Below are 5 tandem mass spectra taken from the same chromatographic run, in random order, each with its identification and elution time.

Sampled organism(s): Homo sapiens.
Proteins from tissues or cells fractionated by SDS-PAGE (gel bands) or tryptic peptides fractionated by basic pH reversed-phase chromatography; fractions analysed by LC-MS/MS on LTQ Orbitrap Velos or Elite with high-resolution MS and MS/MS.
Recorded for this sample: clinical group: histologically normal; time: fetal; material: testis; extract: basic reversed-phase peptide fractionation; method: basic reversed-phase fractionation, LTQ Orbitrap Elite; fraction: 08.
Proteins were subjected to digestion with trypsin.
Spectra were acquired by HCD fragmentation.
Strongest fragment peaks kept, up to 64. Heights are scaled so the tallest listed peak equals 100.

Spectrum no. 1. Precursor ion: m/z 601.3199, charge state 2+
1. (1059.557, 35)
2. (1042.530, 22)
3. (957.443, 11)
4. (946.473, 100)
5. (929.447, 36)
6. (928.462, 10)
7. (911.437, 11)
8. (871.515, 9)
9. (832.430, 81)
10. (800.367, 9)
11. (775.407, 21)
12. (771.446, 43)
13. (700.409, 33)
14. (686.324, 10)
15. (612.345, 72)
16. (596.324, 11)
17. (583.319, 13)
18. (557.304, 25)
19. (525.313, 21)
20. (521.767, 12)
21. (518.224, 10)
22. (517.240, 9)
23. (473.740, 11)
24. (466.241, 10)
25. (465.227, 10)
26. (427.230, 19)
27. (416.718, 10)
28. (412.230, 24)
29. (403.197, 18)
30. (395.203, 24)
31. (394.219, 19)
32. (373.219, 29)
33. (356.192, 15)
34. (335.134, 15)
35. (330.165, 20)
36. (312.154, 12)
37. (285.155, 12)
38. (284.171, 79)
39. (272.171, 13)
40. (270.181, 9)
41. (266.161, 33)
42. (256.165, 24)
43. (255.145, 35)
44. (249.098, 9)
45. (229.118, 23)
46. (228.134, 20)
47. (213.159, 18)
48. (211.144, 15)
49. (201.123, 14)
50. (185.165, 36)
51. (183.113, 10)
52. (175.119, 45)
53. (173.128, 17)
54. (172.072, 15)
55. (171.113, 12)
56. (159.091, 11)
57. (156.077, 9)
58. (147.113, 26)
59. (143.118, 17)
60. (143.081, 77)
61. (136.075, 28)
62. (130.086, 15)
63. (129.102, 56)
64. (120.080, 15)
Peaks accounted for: 147.113 is y1+ | 284.171 is y2+ | 412.230 is y3+ | 525.313 is y4+ | 612.345 is y5+ | 775.407 is y6+ | 832.430 is y7+ | 416.718 is y7++ | 946.473 is y8+ | 473.740 is y8++ | 1059.557 is y9+ | 143.081 is b1+ | 256.165 is b2+ | 427.230 is b4+ | 129.102 is y1-H2O+ | 130.086 is y1-NH3+ | 266.161 is y2-H2O+ | 394.219 is y3-H2O+ | 395.203 is y3-NH3+ | 928.462 is y8-H2O+ | 929.447 is y8-NH3+ | 465.227 is y8-NH3++ | 1042.530 is y9-NH3+ | 521.767 is y9-NH3++ | 172.072 is int(NG) | 173.128 is int(SL-CO) | 183.113 is int(SL-H2O) | 201.123 is int(SL) | 228.134 is int(LN) | 285.155 is int(LNG) | 335.134 is int(NGY) | 466.241 is int(SLQH) | 136.075 is imm Y
Hits:
1) [Carbamyl]-VLNGYSLQHK: confident, 99%
Recorded at 39.7 min

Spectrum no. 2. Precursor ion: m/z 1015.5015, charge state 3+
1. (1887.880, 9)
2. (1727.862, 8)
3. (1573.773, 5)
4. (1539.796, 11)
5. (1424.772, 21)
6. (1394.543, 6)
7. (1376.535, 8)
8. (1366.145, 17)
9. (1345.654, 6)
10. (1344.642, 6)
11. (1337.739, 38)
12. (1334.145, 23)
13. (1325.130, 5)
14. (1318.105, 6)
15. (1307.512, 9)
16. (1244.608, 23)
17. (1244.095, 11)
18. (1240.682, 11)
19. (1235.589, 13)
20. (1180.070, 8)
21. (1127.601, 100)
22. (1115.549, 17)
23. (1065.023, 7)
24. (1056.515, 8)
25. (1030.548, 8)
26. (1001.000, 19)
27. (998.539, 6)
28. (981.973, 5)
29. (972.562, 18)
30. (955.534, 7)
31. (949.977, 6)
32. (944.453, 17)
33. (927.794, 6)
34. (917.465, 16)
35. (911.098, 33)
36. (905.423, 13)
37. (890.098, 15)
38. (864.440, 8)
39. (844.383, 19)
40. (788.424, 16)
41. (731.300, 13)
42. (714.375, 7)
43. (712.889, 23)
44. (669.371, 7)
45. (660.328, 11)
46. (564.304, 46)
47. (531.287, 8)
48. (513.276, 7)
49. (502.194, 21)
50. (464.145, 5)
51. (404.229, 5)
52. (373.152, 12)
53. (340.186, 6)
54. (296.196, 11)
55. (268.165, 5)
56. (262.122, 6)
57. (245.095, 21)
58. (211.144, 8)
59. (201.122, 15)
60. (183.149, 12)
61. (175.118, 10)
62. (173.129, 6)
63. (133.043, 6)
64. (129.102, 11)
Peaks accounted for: 175.118 is y1+ | 531.287 is y4+ | 660.328 is y5+ | 788.424 is y6+ | 917.465 is y7+ | 1030.548 is y8+ | 1127.601 is y9+ | 564.304 is y9++ | 1240.682 is y10+ | 1337.739 is y11+ | 669.371 is y11++ | 1424.772 is y12+ | 712.889 is y12++ | 1539.796 is y13+ | 1727.862 is y15+ | 864.440 is y15++ | 944.453 is y16++ | 1001.000 is y17++ | 1065.023 is y18++ | 1115.549 is y19++ | 1180.070 is y20++ | 1244.095 is y21++ | 1366.145 is y23++ | 911.098 is y23+++ | 201.122 is b2+ | 513.276 is y4-H2O+ | 1056.515 is y18-NH3++ | 1235.589 is y21-NH3++ | 1334.145 is y23-CH4SO++ | 296.196 is b3-H2O+ | 173.129 is a2+ | 183.149 is int(LP-CO) | 211.144 is int(LP) | 245.095 is int(PM[Oxidation]) | 340.186 is int(PLE) | 373.152 is int(PM[Oxidation]Q) | 464.145 is int(C[Carbamidomethyl]STD) | 502.194 is int(PM[Oxidation]QE) | 731.300 is int(PM[Oxidation]QETQ) | 133.043 is imm C(cam)
Hits:
1) LSLPM[Oxidation]QETQLC[Carbamidomethyl]STDSPLPLEKEEQVR: confident, 99%
Recorded at 46.6 min

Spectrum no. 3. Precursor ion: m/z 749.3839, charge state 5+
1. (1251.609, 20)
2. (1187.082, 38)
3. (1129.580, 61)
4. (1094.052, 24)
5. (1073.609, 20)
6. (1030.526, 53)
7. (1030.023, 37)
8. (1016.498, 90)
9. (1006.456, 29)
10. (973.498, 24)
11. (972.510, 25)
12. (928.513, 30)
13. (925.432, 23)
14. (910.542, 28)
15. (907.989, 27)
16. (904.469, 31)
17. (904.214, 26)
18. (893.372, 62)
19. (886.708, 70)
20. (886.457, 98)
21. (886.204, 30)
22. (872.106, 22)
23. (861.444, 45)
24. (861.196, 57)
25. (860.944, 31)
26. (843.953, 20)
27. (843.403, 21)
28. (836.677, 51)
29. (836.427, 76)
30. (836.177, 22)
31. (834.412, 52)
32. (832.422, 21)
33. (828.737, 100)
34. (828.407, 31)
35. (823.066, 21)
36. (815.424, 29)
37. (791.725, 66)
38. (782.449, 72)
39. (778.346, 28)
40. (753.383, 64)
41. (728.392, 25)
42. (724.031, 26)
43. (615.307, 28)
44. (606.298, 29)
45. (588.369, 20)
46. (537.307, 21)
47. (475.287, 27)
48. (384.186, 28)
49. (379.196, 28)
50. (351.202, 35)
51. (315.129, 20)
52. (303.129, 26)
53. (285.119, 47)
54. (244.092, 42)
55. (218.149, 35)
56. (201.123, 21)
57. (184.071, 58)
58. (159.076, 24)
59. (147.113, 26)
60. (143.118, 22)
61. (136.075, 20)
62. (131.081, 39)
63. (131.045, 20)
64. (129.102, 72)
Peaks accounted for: 147.113 is y1+ | 218.149 is y2+ | 475.287 is y5+ | 588.369 is y6+ | 782.449 is y8+ | 910.542 is y9+ | 1073.609 is y10+ | 537.307 is y10++ | 907.989 is y16++ | 972.510 is y17++ | 1030.023 is y18++ | 1094.052 is y19++ | 753.383 is y20+++ | 1187.082 is y21++ | 791.725 is y21+++ | 834.412 is y22+++ | 872.106 is y23+++ | 131.045 is b1+ | 303.129 is b3+ | 1016.498 is b9+ | 1129.580 is b10+ | 129.102 is y1-H2O+ | 201.123 is y2-NH3+ | 184.071 is b2-H2O+ | 285.119 is b3-H2O+ | 384.186 is b4-H2O+ | 244.092 is int(QD) | 315.129 is int(QDA) | 136.075 is imm Y | 1030.526 is y18++ isotope
Hits:
1) [Carbamyl]-SATVTRLEDLLQDAQDEKEQLNEYKGHLSGLAK: confident, 99%
Recorded at 62.8 min

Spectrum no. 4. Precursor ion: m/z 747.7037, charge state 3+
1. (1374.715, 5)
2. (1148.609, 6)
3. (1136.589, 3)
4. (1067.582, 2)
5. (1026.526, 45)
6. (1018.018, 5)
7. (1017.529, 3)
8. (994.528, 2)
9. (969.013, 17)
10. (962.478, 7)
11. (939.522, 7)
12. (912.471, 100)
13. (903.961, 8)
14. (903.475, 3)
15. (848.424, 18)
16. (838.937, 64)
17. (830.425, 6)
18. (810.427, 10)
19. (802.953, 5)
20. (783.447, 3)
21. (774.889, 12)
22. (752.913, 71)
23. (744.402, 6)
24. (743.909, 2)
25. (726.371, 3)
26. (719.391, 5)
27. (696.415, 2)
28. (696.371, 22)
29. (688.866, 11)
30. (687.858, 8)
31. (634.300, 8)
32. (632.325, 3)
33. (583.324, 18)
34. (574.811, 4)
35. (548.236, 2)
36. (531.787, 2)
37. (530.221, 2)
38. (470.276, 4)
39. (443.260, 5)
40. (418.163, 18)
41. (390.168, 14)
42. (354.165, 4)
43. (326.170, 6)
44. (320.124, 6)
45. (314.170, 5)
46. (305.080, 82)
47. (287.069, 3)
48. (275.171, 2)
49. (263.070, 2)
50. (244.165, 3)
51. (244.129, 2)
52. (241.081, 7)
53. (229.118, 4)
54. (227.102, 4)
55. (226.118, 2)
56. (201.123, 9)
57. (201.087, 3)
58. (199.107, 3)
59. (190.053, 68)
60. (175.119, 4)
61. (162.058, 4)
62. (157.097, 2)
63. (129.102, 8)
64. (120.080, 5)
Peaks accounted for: 275.171 is y3+ | 443.260 is y5+ | 696.415 is y7+ | 783.447 is y8+ | 470.276 is y9++ | 583.324 is y11++ | 696.371 is y13++ | 752.913 is y14++ | 810.427 is y15++ | 838.937 is y16++ | 912.471 is y17++ | 969.013 is y18++ | 1026.526 is y19++ | 190.053 is b1+ | 305.080 is b2+ | 418.163 is b3+ | 129.102 is y1-H2O+ | 1148.609 is y11-NH3+ | 574.811 is y11-NH3++ | 1374.715 is y13-NH3+ | 687.858 is y13-NH3++ | 743.909 is y14-H2O++ | 744.402 is y14-NH3++ | 830.425 is y16-NH3++ | 903.961 is y17-NH3++ | 1017.529 is y19-H2O++ | 1018.018 is y19-NH3++ | 241.081 is b2-CH4SO+ | 287.069 is b2-H2O+ | 354.165 is b3-CH4SO+ | 162.058 is a1+ | 390.168 is a3+ | 726.371 is prec-CH4SO+++ | 199.107 is int(PE-CO) | 201.123 is int(DL-CO) | 227.102 is int(PE) | 229.118 is int(DL) | 320.124 is int(FGD) | 326.170 is int(DLP) | 120.080 is imm F
Hits:
1) [Acetyl]-M[Oxidation]DLFGDLPEPERSPRPAAGK: confident, 99%
Recorded at 45.2 min

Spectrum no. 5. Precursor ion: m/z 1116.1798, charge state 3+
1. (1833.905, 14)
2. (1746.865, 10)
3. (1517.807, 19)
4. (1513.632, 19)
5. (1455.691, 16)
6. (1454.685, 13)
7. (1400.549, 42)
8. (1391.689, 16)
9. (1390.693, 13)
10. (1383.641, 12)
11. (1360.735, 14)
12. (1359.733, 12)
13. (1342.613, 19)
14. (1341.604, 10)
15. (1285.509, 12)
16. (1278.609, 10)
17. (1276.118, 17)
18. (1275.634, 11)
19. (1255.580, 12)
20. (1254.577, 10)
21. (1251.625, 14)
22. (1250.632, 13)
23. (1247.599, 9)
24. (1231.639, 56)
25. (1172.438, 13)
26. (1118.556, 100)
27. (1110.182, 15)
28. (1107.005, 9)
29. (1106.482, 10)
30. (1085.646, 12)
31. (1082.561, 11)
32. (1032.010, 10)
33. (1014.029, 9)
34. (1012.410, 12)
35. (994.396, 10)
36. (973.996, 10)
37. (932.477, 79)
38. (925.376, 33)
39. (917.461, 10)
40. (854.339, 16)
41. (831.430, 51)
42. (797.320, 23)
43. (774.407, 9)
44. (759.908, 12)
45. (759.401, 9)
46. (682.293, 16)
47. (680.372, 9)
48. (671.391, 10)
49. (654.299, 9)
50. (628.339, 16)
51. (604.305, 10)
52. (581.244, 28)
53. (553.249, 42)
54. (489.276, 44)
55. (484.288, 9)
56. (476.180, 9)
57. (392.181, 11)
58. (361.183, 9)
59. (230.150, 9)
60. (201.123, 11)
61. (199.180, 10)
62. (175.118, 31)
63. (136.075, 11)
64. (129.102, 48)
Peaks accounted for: 175.118 is y1+ | 489.276 is y4+ | 604.305 is y5+ | 774.407 is y7+ | 831.430 is y8+ | 932.477 is y9+ | 1118.556 is y10+ | 1231.639 is y11+ | 1359.733 is y12+ | 680.372 is y12++ | 1517.807 is y14+ | 759.401 is y14++ | 1746.865 is y16+ | 1833.905 is y17+ | 917.461 is y17++ | 973.996 is y18++ | 1383.641 is y26++ | 581.244 is b5+ | 682.293 is b6+ | 797.320 is b7+ | 854.339 is b8+ | 925.376 is b9+ | 1012.410 is b10+ | 1172.438 is b11+ | 1400.549 is b13+ | 1513.632 is b14+ | 994.396 is b19++ | 1106.482 is b21-NH3++ | 553.249 is a5+ | 654.299 is a6+ | 1110.182 is prec-H2O+++ | 201.123 is int(IS) | 230.150 is int(TK) | 476.180 is int(SC[Carbamidomethyl]ID) | 759.908 is y14++ isotope | 1360.735 is y12+ isotope
Hits:
1) [Gln->pyro-Glu]-QFQGHTDGASC[Carbamidomethyl]IDISNDGTKLWTGGLDNTVR: confident, 99%
Recorded at 54.1 min